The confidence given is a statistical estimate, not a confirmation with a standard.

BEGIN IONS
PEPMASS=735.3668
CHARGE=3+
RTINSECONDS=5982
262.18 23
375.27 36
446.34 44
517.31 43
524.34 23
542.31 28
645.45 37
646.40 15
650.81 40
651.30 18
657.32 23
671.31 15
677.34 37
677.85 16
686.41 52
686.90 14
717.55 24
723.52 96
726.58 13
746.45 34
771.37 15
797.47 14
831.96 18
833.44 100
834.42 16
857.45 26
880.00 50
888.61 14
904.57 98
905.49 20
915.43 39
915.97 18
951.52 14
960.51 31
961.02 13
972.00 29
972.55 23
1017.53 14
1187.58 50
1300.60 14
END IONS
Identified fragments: 262.18 y2, 375.27 y3, 446.34 y4, 517.31 y5, 524.34 b6-H2O, 542.31 b6, 645.45 y6, 646.40 y6 isotope, 650.81 b13²⁺, 657.32 b7, 677.34 b14-H2O²⁺, 686.41 b14²⁺, 746.45 y7, 771.37 b16-H2O²⁺, 831.96 y16²⁺, 833.44 y8, 834.42 y8 isotope, 857.45 b9, 880.00 b18²⁺, 888.61 y17²⁺, 904.57 y9, 905.49 y9 isotope, 915.43 b19²⁺, 951.52 y19-H2O²⁺, 960.51 y19²⁺, 972.00 b20²⁺, 1017.53 y10, 1187.58 b12, 1300.60 b13
Putative peptide: GVQGSIDSLNTDIASTQAALDK
Est. probability: 0.99
Mods: none
Calculated monoisotopic mass: 2203.0968 Da
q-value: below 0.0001
Protein: TolA protein (AB1Y20_022937, A0AB34JES2)
Position in protein: 477-498
Precursor neutral mass: 2203.079 Da

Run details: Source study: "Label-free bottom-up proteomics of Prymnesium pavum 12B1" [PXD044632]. Sample organism: Prymnesium parvum. Experimental condition: strain: 12B1; material: lyophilized cell pellet; extract: tryptic peptides (urea/SDS lysate). The proteins underwent trypsin digestion. Instrument: Orbitrap Fusion; fragmentation: CID. The fragment scans are low resolution (about ±0.5 m/z).